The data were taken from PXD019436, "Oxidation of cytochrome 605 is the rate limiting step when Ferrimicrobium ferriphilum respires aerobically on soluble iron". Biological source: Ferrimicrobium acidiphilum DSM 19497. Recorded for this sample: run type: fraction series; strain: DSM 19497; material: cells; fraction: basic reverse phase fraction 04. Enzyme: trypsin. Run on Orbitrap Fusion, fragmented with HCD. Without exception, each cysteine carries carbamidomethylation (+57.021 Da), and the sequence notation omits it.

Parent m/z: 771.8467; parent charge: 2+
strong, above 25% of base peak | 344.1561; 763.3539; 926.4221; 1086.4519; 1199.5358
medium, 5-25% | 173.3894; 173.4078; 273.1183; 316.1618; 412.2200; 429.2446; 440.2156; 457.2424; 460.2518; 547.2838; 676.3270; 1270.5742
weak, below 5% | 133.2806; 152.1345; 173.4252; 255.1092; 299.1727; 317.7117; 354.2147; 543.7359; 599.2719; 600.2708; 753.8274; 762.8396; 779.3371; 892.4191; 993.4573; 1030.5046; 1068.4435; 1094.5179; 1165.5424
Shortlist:
  GTNAICYSESPTSR: very strong, 99%
Mods: only the fixed ones; Chemical formula: C62H99N19O25S; Share of listed intensity explained: 82%; Backbone bonds with an ion: 8 of 13; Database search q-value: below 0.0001; Source protein: Uncharacterized protein (FEAC_09070, A0A0D8FVZ7); Position in protein: 202-215; Observed mass: 1541.679 Da; Residues the ladder does not order: G1-N3, P11-R14
Peaks accounted for:
- y4, 460.2518
- y5, 547.2838
- y6, 676.3270
- y7, 763.3539
- y8, 926.4221
- y9, 1086.4519
- y10, 1199.5358
- y10++, 600.2708
- y11, 1270.5742
- b3, 273.1183
- b4, 344.1561
- b5, 457.2424
- y9-H2O, 1068.4435
- b3-H2O, 255.1092
- b5-NH3, 440.2156
- a4, 316.1618
- a5, 429.2446
- prec-H2O++, 762.8396
- int NAI, 299.1727